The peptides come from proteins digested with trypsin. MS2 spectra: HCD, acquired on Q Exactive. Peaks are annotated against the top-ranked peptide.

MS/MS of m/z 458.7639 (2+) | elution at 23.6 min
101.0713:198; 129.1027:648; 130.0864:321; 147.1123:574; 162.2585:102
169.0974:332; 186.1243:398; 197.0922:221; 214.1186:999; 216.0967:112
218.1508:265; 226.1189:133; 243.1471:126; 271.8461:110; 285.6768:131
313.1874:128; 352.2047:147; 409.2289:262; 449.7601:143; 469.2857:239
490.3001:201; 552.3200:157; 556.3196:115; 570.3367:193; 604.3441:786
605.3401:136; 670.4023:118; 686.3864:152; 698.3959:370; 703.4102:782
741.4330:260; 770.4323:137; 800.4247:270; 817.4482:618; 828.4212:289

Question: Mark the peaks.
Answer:
147.1123 → y1
490.3001 → y4
604.3441 → y5
703.4102 → y6
352.2047 → y6 2+
817.4482 → y7
409.2289 → y7 2+
214.1186 → b2
313.1874 → b3
129.1027 → y1-H2O
130.0864 → y1-NH3
686.3864 → y6-NH3
800.4247 → y7-NH3
197.0922 → b2-NH3
186.1243 → a2
449.7601 → precursor-H2O 2+
216.0967 → NT internal
243.1471 → NK internal

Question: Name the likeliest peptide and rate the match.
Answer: VNVNTNKK, probability 99%

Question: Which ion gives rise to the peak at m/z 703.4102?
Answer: The peak at m/z 703.4102 is y6: the last 6 residues (VNTNKK), charge 1+.

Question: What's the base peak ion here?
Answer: m/z 214.1186, ion b2, the first 2 residues (VN), charge 1+.